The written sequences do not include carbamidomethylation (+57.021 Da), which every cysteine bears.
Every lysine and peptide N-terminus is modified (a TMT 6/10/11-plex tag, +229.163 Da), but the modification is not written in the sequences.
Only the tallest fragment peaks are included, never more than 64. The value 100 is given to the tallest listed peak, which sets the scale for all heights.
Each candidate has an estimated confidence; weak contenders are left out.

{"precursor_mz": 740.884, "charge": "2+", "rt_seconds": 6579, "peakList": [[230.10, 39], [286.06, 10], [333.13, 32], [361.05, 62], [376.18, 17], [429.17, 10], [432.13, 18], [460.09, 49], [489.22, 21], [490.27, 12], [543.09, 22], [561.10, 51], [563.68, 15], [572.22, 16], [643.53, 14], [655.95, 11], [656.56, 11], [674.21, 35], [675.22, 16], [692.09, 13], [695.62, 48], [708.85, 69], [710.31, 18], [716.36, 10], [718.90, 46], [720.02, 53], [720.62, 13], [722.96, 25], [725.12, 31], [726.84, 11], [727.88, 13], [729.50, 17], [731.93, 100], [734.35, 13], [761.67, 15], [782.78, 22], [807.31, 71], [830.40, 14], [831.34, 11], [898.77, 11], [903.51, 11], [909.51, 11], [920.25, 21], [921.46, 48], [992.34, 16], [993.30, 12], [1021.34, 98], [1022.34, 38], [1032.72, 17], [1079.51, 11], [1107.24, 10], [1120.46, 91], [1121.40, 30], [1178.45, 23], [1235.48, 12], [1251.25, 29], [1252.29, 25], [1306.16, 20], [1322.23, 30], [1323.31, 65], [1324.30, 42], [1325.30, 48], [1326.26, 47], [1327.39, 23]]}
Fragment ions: y6 (720.02); y7 +S (807.31); y8 +I (920.25); y9 +T (1021.34); y10 +V (1120.46); b1 +M (361.05); b2 +V (460.09); b3 +T (561.10); b4 +I (674.21); b6 +SC (921.46); b7 +W (1107.24); b8 +A (1178.45); b9 +G (1235.48); y3-NH3 (286.06); a1 (333.13); a2 (432.13); b3-H2O or y5-NH3 (543.09); precursor-H2O++ (731.93); b4 isotope (675.22); y9 isotope (1022.34); y10 isotope (1121.40)
Rank 1: MVTISCWAGAR
Estimated confidence: 99%
Alternatives: none
Modifications: only the fixed ones
Formula: C61[13C]4H106N17[15N]O17S2
Intensity explained: 48%
Bonds covered: 9 of 10
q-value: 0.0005
Protein: Intercellular adhesion molecule 5 (Icam5, Q60625)
Protein positions: 339-349
Residues whose order the peaks leave open: A10-R11

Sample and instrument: Organisms in this study: Homo sapiens and Mus musculus. Recorded for this sample: material: hippocampus; tmt channels: Ubqln2 knockout and wild type littermates mixed; method: TMT10-plex SPS-MS3, Orbitrap Fusion; fraction: 7. The proteins were cleaved with trypsin. Fragmentation mode: CID. Fragment masses are of low resolution, good to about 0.5 m/z.